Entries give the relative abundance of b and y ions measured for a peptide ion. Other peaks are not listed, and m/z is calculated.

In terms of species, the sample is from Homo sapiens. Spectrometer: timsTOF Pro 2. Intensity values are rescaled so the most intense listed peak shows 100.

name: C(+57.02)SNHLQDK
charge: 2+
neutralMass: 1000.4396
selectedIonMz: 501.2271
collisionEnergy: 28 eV
masses: [640.341, 503.282, 499.172, 390.198, 855.341]
heights: [100, 79, 63, 29, 29]
annotation: ["y5", "y4", "b4", "y3", "b7"]

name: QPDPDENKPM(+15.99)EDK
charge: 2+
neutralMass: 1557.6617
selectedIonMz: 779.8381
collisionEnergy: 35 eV
masses: [763.365, 391.182, 877.408, 1218.531, 262.140, 796.311, 1006.451, 682.268, 341.146, 635.271]
heights: [100, 94, 84, 84, 74, 68, 45, 35, 32, 32]
annotation: ["y6", "y3", "y7", "y10", "y2", "b7", "y8", "b6", "b3", "y5"]

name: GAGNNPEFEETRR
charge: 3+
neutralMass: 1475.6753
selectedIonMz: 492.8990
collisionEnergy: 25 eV
masses: [674.816, 589.283, 646.305, 483.736, 532.262, 690.353]
heights: [100, 78, 78, 73, 39, 16]
annotation: ["y11++", "y9++", "y10++", "y7++", "y8++", "y5"]

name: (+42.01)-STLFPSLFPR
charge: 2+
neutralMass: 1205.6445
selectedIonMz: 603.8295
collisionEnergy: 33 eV
masses: [716.409, 863.477, 419.240, 344.182, 619.356, 532.324, 231.098, 491.250, 272.172, 976.561]
heights: [100, 34, 19, 19, 17, 16, 11, 11, 7, 6]
annotation: ["y6", "y7", "y3", "b3", "y5", "y4", "b2", "b4", "y2", "y8"]

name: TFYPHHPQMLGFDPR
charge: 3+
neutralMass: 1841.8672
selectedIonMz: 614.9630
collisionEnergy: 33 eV
masses: [272.172, 599.295, 249.123, 716.351, 352.690, 667.825, 412.187, 530.766, 797.883, 704.373, 1060.524, 570.258, 835.413, 655.311, 482.239, 534.267, 646.298, 880.410, 392.182, 591.289, 509.239, 783.357, 963.472, 1197.583]
heights: [100, 57, 31, 30, 28, 28, 27, 27, 27, 27, 27, 26, 25, 23, 18, 17, 16, 16, 14, 8, 6, 6, 6, 6]
annotation: ["y2", "y10++", "b2", "y12++", "y6++", "y11++", "b3", "y9++", "y13++", "y6", "y9", "b9++", "y7", "b11++", "y8++", "y4", "b5", "b7", "b6++", "y5", "b4", "b6", "y8", "y10"]

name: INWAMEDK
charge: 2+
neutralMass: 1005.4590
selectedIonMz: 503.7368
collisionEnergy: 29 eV
masses: [593.260, 522.223, 779.339, 893.382, 262.140, 414.214, 228.134, 485.251, 391.182]
heights: [100, 35, 35, 33, 25, 23, 22, 22, 21]
annotation: ["y5", "y4", "y6", "y7", "y2", "b3", "b2", "b4", "y3"]

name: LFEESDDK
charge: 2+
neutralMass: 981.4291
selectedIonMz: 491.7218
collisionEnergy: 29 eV
masses: [722.284, 464.199, 593.241, 262.140, 390.202, 869.352, 261.160]
heights: [100, 66, 51, 42, 27, 24, 11]
annotation: ["y6", "y4", "y5", "y2", "b3", "y7", "b2"]